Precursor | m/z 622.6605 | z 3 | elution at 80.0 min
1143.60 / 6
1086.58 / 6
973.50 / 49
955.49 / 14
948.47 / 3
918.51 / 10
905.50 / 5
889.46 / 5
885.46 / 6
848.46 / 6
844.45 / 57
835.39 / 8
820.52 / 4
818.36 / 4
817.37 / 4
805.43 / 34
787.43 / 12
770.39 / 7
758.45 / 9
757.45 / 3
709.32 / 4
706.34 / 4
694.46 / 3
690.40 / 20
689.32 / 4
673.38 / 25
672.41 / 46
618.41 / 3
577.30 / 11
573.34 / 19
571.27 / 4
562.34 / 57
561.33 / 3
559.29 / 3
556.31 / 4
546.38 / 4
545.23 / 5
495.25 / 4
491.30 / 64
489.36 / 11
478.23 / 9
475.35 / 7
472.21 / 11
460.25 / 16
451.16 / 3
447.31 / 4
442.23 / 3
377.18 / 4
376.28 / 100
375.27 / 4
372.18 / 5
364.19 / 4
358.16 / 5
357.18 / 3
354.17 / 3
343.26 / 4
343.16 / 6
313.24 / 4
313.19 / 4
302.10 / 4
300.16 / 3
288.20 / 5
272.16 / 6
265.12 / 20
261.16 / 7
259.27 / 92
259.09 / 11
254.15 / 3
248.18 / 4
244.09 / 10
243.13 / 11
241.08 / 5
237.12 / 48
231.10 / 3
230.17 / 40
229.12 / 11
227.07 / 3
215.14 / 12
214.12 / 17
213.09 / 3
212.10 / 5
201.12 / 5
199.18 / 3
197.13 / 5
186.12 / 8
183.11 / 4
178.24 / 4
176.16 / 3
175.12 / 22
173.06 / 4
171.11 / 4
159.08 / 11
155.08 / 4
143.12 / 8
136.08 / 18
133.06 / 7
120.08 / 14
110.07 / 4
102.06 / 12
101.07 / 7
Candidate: TYVNVEEILDQADK(tmt)
Match confidence: secure
Modified residues: a TMT 6/10/11-plex tag on K14 | Formula: C79[13C]4H133N18[15N]O29 | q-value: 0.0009
Assigned peaks: 101.07 [imm(Q)]; 102.06 [imm(E)]; 136.08 [imm(Y)]; 230.17 [whole tag]; 237.12 [a2]; 265.12 [b2]; 313.19 [int. VNV]; 343.16 [int. NVE]; 354.17 [int. EEI-H2O]; 357.18 [int. LDQ]; 358.16 [int. VEE]; 364.19 [b3]; 372.18 [int. EEI]; 376.28 [y1]; 377.18 [int. YVN]; 442.23 [int. VNVE]; 472.21 [int. NVEE]; 478.23 [b4]; 491.30 [y2]; 559.29 [b5-H2O]; 562.34 [y3]; 577.30 [b5]; 673.38 [y4-NH3]; 689.32 [b6-NH3]; 690.40 [y4]; 706.34 [b6]; 805.43 [y5]; 817.37 [b7-H2O]; 818.36 [b7-NH3]; 835.39 [b7]; 918.51 [y6]; 948.47 [b8]; 1143.60 [y8-NH3]

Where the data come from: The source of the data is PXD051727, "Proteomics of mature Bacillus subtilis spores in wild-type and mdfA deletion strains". The sample comes from Bacillus subtilis PY79. Conditions of this sample: strain: PY79; material: mature spores; extract: high pH reversed-phase peptide fraction; fraction: 1. Peptides were produced with trypsin as the protease. Instrument: Orbitrap Fusion.